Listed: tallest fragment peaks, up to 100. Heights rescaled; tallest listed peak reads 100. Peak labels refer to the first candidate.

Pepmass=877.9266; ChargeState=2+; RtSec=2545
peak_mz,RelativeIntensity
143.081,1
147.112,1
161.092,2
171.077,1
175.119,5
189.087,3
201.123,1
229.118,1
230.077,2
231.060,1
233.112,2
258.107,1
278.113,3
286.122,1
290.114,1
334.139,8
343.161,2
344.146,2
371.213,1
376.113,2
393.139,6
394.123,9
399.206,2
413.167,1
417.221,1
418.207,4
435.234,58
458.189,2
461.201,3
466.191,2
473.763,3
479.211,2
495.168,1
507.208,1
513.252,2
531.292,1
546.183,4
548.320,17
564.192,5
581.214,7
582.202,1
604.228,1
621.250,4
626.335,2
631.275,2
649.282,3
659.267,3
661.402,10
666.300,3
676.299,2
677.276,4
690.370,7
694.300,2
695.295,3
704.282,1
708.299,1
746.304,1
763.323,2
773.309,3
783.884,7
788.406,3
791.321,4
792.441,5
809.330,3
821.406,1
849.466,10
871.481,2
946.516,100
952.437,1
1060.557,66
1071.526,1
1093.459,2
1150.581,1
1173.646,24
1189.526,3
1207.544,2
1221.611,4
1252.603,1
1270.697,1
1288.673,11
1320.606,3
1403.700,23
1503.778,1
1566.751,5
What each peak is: 161.092 (a2), 171.077 (b2-H2O), 175.119 (y1), 189.087 (b2), 201.123 (internal DI-CO), 229.118 (internal DI), 231.060 (internal N[Deamidated]D), 286.122 (internal PGM), 334.139 (b3-H2O), 343.161 (internal DIN), 344.146 (internal N[Deamidated]DI), 394.123 (internal YN[Deamidated]D), 399.206 (internal PGMI), 417.221 (y3-H2O), 418.207 (y3-NH3), 435.234 (y3), 458.189 (internal N[Deamidated]DIN), 473.763 (y8 2+), 495.168 (internal TYN[Deamidated]D), 507.208 (internal YN[Deamidated]DI), 531.292 (y4-NH3), 548.320 (y4), 564.192 (b5-H2O), 582.202 (b5), 661.402 (y5), 677.276 (b6-H2O), 695.295 (b6), 783.884 (y13 2+), 791.321 (b7-H2O), 792.441 (y6), 809.330 (b7), 849.466 (y7), 946.516 (y8), 1060.557 (y9), 1173.646 (y10), 1189.526 (b11-H2O), 1288.673 (y11), 1320.606 (b12), 1403.700 (y12), 1566.751 (y13)
What it could be: {"STYN[Deamidated]DINPGMIIPYR": 0.99}
PTMs: deamidation on N4; Elemental formula: C78H119N19O25S; Monoisotopic mass: 1753.8345 Da; Explained intensity: 81%; Bonds covered: 12 of 14; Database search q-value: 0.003; Order taken from the database: S1-T2, P13-Y14

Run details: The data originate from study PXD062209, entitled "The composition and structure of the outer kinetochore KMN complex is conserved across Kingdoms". Taxonomy: Arabidopsis thaliana. Experimental condition: material: cell suspension culture; extract: GSrhino affinity purification, on-bead digest. Protease: trypsin. Instrument: Q Exactive.